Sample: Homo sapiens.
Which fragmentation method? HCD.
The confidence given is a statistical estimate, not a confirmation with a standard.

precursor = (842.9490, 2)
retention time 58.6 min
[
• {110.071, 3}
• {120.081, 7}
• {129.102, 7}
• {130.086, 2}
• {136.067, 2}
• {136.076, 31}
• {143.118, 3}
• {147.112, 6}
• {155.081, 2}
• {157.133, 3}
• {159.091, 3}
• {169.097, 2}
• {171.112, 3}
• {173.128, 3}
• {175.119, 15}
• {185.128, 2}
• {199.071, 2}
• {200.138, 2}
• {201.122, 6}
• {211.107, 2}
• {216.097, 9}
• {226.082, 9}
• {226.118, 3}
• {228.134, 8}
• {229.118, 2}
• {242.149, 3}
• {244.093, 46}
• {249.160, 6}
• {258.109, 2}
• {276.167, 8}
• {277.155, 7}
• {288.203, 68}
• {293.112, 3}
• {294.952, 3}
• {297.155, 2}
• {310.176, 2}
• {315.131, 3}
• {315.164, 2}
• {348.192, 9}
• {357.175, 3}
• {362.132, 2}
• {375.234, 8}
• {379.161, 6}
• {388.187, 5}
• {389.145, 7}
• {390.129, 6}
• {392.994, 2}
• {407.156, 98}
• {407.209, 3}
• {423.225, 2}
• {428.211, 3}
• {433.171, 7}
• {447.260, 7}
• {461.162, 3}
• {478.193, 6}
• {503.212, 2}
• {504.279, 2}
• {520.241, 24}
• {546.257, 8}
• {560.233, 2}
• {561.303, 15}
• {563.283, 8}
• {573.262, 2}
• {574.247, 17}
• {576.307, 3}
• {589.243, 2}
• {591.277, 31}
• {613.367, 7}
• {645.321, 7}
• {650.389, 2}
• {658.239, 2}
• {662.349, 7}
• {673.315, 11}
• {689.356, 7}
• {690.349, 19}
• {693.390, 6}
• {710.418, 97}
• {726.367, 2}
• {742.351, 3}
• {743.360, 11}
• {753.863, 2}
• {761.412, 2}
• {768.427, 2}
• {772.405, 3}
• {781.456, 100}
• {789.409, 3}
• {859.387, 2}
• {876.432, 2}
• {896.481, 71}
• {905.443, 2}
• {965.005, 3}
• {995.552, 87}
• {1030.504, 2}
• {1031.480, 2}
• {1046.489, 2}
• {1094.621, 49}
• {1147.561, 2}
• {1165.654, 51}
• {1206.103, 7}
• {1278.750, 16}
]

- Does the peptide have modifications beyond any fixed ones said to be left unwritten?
  Modifications to report: none.

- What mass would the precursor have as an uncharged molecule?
  1683.883 Da, i.e. (m/z − 1.00728) × 2.

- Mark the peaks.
  175.119 -> y1 | 288.203 -> y2 | 613.367 -> y5 | 710.418 -> y6 | 781.456 -> y7 | 896.481 -> y8 | 995.552 -> y9 | 1094.621 -> y10 | 1165.654 -> y11 | 1278.750 -> y12 | 244.093 -> b2 | 407.156 -> b3 | 520.241 -> b4 | 591.277 -> b5 | 690.349 -> b6 | 789.409 -> b7 | 693.390 -> y6-NH3 | 226.082 -> b2-H2O | 389.145 -> b3-H2O | 390.129 -> b3-NH3 | 503.212 -> b4-NH3 | 573.262 -> b5-H2O | 574.247 -> b5-NH3 | 673.315 -> b6-NH3 | 216.097 -> a2 | 379.161 -> a3 | 563.283 -> a5 | 662.349 -> a6 | 143.118 -> internal AV-CO | 157.133 -> internal LA-CO | 169.097 -> internal AP | 171.112 -> internal AV | 185.128 -> internal LA | 201.122 -> internal LD-CO | 229.118 -> internal LD | 249.160 -> internal YL-CO | 277.155 -> internal YL | 293.112 -> internal EY | 348.192 -> internal YLA | 423.225 -> internal PPLD | 447.260 -> internal YLAV | 136.076 -> imm. Y

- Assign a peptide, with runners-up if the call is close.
  NEYLAVVDAPPLDLR
Match probability: 0.99
Alternative assignments: none

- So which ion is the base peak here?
  Ion y7 is the peak at m/z 781.456: the last 7 residues (APPLDLR), charge 1+.

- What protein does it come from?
  FAD-dependent oxidoreductase domain-containing protein 1 (FOXRED1, Q96CU9), residues 139 to 153.

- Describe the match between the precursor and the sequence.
  Theoretical m/z 842.9489; mass error +0.2 ppm.